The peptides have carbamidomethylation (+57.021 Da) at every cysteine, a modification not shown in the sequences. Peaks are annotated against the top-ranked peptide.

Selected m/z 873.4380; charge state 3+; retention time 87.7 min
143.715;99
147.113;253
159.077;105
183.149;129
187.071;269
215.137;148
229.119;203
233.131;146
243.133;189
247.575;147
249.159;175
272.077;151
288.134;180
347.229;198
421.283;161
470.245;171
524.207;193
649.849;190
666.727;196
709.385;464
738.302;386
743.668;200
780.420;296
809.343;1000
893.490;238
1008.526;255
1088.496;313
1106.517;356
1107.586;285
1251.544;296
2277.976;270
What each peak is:
y1 +K: 147.113
y3 +SI: 347.229
y6 +SFQ: 709.385
y7 +A: 780.420
y9 +DL: 1008.526
y10 +V: 1107.586
b2 +DA: 187.071
b7: 738.302
b8 +A: 809.343
b11 +PIS: 1106.517
b11-18: 1088.496
b12-18: 1251.544
a2: 159.077
int LE-28: 215.137
int EV: 229.119
int LE: 243.133
Possible peptides:
- DAVADEHAPISYLEVDLASFQSIK	0.90
Calculated monoisotopic mass: 2617.2912 Da; Precursor mass error: +0.4 ppm; Explained intensity: 65%; Bond coverage: 10 of 23; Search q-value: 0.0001; Taxon: Madurella mycetomatis

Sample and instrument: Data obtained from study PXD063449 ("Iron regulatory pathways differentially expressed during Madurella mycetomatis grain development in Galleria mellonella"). Organism of origin: Madurella mycetomatis. Recorded for this sample: strain: MM55; material: mycelia; treatment: iron limitation; time: 7 days; medium: iron-deplete yeast nitrogen base with glucose and glutamine, pH 6.5; extract: SDS lysate, FASP tryptic digest. The digest was prepared with trypsin. MS2 spectra: HCD, acquired on Q Exactive.